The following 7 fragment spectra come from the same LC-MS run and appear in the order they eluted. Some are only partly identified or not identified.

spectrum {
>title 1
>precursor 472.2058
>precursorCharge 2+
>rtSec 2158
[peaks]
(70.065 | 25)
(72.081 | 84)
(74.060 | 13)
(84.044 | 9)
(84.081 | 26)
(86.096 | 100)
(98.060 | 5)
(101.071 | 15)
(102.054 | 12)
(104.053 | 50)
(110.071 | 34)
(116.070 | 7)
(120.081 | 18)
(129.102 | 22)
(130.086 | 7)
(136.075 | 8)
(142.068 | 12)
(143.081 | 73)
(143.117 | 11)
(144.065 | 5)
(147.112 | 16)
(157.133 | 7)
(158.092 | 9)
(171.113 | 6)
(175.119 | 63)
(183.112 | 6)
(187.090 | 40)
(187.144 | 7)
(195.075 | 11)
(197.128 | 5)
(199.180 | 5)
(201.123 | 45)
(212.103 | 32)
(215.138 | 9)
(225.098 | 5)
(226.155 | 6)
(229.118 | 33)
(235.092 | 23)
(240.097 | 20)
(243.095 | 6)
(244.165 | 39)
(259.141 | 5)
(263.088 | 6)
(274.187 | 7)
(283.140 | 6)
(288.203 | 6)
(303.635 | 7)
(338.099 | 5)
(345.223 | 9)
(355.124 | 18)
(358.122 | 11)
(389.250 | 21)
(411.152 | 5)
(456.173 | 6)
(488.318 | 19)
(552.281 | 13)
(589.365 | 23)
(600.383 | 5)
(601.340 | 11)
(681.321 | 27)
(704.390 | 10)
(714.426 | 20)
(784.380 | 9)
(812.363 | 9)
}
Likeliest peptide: MMEIM[Dioxidation]TR, probability 0.70; alternatively anything else, probability 0.30
Explained peaks: 74.060 (Imm-T), 84.044 (Imm-E-H2O), 86.096 (Imm-L/I), 102.054 (Imm-E), 104.053 (Imm-M), 158.092 (y1-NH3), 175.119 (y1), 235.092 (a2), 259.141 (y2-NH3), 263.088 (b2), 552.281 (y4), 681.321 (y5), 812.363 (y6)

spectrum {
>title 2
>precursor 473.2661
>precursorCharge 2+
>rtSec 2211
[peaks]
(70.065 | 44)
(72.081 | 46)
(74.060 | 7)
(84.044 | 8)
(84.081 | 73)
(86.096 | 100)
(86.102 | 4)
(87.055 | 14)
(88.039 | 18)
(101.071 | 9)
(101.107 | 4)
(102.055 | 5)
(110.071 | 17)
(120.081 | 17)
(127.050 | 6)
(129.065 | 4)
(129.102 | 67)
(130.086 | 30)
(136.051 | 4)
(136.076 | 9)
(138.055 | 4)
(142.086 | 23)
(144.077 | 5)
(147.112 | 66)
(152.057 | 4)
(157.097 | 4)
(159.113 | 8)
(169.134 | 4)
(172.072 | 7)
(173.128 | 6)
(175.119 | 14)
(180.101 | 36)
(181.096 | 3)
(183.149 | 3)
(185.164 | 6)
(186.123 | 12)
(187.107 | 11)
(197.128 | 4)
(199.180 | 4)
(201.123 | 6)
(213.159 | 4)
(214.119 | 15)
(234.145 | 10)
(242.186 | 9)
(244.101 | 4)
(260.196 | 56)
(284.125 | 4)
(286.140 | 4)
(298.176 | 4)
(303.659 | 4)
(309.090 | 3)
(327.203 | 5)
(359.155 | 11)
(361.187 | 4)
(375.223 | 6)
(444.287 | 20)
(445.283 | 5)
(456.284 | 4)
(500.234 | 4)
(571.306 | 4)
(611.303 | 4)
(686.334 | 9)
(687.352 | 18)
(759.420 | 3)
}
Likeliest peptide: K[Carboxymethyl]GDIVDIK, probability 0.70; alternatively anything else, probability 0.30
Explained peaks: 72.081 (Imm-V), 84.081 (Imm-K-NH3), 86.096 (Imm-L/I), 88.039 (Imm-D), 101.107 (Imm-K), 129.102 (y1-H2O), 130.086 (y1-NH3), 147.112 (y1), 159.113 (a1), 242.186 (y2-H2O), 260.196 (y2), 286.140 (int. GDI), 359.155 (b3), 375.223 (y3), 456.284 (y4-H2O), 571.306 (b5), 686.334 (b6), 759.420 (y7)

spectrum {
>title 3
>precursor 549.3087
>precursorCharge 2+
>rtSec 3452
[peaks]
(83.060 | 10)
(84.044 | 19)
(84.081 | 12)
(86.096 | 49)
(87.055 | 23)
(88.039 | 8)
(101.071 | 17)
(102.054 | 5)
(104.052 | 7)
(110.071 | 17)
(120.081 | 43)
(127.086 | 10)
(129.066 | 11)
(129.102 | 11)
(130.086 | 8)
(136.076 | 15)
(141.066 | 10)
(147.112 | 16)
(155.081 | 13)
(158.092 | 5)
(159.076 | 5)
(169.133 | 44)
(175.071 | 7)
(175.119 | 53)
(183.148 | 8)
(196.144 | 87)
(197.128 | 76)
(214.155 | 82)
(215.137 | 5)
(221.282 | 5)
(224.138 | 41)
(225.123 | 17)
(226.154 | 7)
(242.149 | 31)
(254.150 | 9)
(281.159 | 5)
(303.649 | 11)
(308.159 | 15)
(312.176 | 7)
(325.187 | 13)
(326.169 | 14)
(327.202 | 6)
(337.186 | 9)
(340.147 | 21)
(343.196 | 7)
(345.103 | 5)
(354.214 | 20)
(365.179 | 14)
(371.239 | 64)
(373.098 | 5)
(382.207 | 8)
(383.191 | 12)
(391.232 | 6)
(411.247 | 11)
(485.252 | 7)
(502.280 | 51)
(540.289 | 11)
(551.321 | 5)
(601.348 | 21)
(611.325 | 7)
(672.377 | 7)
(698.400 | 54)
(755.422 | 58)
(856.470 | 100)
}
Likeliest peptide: QLTGPVMPVR, probability 0.99
Modifications: none
Chemical formula: C48H84N14O13S
Cleavages seen: 7 of 9
Termini: one end was not made by the enzyme
Explained peaks: 84.044 (Imm-Q-NH3), 86.096 (Imm-L/I), 101.071 (a1), 104.052 (Imm-M), 127.086 (int. GP-CO), 141.066 (int. TG-H2O), 155.081 (int. GP), 158.092 (y1-NH3), 159.076 (int. TG), 169.133 (int. PV-CO), 175.119 (y1), 197.128 (int. PV), 214.155 (a2), 215.137 (int. LT), 224.138 (b2-H2O), 225.123 (b2-NH3), 242.149 (b2), 254.150 (int. GPV), 325.187 (b3-H2O), 326.169 (b3-NH3), 343.196 (b3), 354.214 (y3-NH3), 371.239 (y3), 382.207 (b4-H2O), 383.191 (b4-NH3), 485.252 (y4-NH3), 502.280 (y4), 601.348 (y5), 698.400 (y6), 755.422 (y7), 856.470 (y8)

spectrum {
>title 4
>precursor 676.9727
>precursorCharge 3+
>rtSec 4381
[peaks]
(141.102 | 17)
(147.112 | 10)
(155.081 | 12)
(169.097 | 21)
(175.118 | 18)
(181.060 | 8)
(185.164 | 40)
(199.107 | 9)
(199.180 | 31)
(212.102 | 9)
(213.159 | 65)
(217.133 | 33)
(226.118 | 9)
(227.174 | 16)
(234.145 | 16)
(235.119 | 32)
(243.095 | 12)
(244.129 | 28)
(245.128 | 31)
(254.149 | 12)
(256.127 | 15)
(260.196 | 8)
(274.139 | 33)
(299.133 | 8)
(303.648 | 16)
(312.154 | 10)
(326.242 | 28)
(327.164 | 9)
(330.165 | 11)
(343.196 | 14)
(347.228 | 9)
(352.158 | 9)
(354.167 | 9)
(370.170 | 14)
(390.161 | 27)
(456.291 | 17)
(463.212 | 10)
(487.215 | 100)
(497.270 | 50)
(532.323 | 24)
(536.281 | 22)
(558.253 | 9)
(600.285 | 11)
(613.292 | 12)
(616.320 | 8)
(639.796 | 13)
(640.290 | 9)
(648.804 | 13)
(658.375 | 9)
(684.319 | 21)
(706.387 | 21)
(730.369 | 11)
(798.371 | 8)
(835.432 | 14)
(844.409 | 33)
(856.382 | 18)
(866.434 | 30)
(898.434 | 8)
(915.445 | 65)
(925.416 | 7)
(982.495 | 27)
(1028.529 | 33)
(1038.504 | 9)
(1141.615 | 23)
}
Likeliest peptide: HPHDIID[Dehydrated]DINSGAVEC[Carbamidomethyl]PAS, probability 0.40; alternatively HPHDIIDD[Dehydrated]INSGAVEC[Carbamidomethyl]PAS, probability 0.40; alternatively HPHD[Dehydrated]IIDDINSGAVEC[Carbamidomethyl]PAS, probability 0.05
The peaks do not settle the modification site.
Explained peaks (best match): 235.119 (b2), 256.127 (y3-H2O), 274.139 (y3), 354.167 (b3-H2O), 463.212 (b8++), 487.215 (b4), 600.285 (b5), 639.796 (b12-H2O++), 640.290 (b12-NH3++), 648.804 (b12++), 684.319 (b13++), 798.371 (b15++), 925.416 (b8), 1038.504 (b9)

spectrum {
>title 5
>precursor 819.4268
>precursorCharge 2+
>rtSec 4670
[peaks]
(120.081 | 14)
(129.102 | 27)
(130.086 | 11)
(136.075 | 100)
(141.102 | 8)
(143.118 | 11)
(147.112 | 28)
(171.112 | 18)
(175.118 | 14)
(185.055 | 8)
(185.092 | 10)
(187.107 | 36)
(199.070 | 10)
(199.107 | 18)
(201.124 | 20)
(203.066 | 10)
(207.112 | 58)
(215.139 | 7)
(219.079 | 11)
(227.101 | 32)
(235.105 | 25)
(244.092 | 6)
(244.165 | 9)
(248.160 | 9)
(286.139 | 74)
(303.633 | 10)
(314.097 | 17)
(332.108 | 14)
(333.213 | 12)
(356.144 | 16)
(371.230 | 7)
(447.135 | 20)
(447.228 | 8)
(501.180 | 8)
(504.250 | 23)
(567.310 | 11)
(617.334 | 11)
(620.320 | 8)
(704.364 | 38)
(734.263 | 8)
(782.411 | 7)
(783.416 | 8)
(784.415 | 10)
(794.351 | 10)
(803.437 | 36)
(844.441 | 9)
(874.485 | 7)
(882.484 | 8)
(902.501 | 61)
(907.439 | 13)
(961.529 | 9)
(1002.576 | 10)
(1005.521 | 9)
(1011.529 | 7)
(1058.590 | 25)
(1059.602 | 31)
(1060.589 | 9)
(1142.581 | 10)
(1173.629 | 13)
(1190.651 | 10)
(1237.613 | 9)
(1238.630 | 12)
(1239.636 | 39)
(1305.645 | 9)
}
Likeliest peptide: AVDIPHMDIEALK[Carboxymethyl]K, probability 0.75; alternatively anything else, probability 0.25
Explained peaks: 129.102 (y1-H2O), 130.086 (y1-NH3), 143.118 (a2), 147.112 (y1), 171.112 (b2), 286.139 (b3), 333.213 (y2), 371.230 (int. ALK[Carboxymethyl]), 620.320 (y10++), 874.485 (y7), 1005.521 (y8), 1142.581 (y9), 1239.636 (y10), 1305.645 (b12)

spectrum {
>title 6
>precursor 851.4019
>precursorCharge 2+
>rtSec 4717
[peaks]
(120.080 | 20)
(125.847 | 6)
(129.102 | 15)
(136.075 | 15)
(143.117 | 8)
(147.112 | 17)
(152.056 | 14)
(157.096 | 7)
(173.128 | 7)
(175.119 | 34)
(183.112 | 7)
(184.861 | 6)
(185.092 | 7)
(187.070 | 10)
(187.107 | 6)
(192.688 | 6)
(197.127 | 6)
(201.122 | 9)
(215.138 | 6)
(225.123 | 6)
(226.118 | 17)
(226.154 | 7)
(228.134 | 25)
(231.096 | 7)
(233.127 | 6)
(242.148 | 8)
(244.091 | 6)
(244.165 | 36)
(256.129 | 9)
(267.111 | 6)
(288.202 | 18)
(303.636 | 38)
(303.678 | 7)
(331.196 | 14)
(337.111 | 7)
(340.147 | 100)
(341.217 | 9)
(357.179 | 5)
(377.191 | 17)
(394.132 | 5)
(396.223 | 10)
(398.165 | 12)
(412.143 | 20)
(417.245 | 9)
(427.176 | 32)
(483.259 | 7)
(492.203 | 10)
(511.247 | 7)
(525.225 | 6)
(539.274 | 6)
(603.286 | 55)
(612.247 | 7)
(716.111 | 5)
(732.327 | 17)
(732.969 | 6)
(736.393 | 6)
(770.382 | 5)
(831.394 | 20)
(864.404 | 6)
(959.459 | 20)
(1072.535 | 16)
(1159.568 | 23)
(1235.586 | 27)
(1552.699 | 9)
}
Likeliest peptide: EGEGGLSLQVEPEW[Oxidation]R, probability 0.75; alternatively anything else, probability 0.25
Explained peaks: 175.119 (y1), 187.070 (b2), 228.134 (int. GGL), 244.091 (int. GEG), 341.217 (int. LQV), 377.191 (y2), 412.143 (b5-H2O), 525.225 (b6-H2O), 603.286 (y4), 732.327 (y5), 831.394 (y6), 959.459 (y7), 1072.535 (y8), 1159.568 (y9)

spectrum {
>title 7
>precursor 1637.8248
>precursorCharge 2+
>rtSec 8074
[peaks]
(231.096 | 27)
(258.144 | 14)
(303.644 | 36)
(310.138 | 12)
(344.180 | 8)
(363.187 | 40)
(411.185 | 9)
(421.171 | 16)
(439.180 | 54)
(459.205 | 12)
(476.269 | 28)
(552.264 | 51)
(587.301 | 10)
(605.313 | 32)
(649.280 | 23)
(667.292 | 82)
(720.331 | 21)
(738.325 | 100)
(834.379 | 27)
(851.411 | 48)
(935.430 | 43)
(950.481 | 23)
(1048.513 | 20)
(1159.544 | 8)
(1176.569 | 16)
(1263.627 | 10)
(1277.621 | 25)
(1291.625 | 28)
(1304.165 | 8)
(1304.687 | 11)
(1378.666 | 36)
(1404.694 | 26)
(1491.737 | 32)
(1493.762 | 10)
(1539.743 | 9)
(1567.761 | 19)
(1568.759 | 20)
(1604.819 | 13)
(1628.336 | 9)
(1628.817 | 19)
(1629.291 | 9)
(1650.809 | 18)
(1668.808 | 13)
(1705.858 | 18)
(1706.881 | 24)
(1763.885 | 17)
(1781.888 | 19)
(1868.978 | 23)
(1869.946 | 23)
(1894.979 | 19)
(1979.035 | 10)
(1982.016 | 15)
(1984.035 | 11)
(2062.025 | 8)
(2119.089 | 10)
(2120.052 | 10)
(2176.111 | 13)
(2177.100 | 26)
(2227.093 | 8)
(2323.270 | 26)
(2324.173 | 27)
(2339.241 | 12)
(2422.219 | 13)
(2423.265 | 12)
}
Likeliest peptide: unknown

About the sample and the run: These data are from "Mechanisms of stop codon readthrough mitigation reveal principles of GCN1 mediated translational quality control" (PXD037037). Species listed for the study: Caenorhabditis elegans and Homo sapiens. The sample was digested using trypsin. Which instrument and fragmentation? Q Exactive HF and HCD.